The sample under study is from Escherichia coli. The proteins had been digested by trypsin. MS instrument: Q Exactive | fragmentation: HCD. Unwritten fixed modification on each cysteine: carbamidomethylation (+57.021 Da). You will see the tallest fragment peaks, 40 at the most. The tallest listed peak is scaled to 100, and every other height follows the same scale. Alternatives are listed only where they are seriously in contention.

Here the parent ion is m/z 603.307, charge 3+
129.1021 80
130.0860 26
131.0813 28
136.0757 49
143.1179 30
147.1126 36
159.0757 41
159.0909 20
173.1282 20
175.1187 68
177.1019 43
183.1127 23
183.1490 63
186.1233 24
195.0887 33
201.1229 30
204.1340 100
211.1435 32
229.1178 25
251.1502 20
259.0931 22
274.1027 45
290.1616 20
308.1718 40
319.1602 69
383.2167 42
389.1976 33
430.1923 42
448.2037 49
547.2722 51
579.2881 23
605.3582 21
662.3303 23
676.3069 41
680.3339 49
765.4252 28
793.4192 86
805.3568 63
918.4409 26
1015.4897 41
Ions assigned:
147.1126  y1 +K
204.1340  y2 +G
319.1602  y3 +D
448.2037  y4 +E
547.2722  y5 +V
676.3069  y6 +E
805.3568  y7 +E
918.4409  y8 +L
1015.4897  y9 +P
159.0757  b2 +TG
274.1027  b3 +D
680.3339  b7
793.4192  b8 +L
129.1021  y1-H2O
130.0860  y1-NH3
186.1233  y2-H2O
430.1923  y4-H2O
662.3303  b7-H2O
131.0813  a2
765.4252  a8
183.1490  int LP-CO
195.0887  int HG
201.1229  int EV-CO
211.1435  int LP
229.1178  int EV
251.1502  int IH
259.0931  int EE
308.1718  int IHG
Putative peptide: TGDVIHGLPLEEVEDGK
Reliability: 99%
Alternatives: none
Modified residues: none | Theoretical neutral mass: 1806.9000 Da | Species: Escherichia coli | Neutral mass: 1806.899 Da | Residues whose order the peaks leave open: T1-G2, V4-G7